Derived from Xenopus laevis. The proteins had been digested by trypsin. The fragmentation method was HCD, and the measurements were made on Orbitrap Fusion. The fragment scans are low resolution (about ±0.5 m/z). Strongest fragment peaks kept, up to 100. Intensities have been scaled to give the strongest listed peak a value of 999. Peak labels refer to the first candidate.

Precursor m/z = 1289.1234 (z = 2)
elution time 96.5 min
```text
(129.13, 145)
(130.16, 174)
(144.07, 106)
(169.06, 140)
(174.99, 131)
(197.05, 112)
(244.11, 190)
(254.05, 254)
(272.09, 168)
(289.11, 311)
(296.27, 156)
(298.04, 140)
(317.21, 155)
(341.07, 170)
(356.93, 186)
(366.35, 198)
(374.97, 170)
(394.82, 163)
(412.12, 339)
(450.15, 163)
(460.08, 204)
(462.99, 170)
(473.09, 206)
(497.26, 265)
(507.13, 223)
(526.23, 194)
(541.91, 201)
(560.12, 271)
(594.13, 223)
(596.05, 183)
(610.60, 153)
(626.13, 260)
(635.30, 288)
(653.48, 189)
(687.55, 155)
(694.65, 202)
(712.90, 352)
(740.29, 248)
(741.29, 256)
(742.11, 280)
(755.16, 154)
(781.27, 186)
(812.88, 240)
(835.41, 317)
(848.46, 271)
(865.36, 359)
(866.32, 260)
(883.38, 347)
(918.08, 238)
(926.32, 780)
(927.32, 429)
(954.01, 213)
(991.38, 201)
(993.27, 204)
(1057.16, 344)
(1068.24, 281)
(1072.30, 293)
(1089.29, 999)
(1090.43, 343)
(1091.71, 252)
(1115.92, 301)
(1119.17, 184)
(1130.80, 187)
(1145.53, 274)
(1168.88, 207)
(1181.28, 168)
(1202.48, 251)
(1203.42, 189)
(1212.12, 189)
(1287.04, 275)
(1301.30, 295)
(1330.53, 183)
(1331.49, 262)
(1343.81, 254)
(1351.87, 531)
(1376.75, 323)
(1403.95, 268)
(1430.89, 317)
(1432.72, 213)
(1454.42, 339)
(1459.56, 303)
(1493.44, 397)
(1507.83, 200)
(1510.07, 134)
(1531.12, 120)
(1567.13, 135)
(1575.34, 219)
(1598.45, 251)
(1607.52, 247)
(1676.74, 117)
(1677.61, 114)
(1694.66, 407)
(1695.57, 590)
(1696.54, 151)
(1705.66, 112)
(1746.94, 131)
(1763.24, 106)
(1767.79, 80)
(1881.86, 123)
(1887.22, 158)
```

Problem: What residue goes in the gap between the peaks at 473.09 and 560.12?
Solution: The residue matching the gap of 87.03 is serine (S), residue mass 87.03.

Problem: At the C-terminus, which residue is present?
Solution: Arginine (R).

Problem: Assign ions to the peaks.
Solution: 174.99 y1+, 244.11 a3+, 254.05 b3-H2O+, 272.09 b3+, 341.07 b4-H2O+, 473.09 b5+, 560.12 b6+, 626.13 y5+, 740.29 y6+, 865.36 b9-H2O+, 883.38 b9+, 926.32 y7+, 927.32 y7+ isotope, 1089.29 y8+, 1090.43 y8+ isotope, 1202.48 y9+, 1203.42 y9+ isotope, 1330.53 y10+, 1493.44 y11+, 1607.52 y12+, 1694.66 y13+

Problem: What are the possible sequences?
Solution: ASISNSPLISNYQLYWNSYNSR
Confidence in the match: 99%
Other candidates: -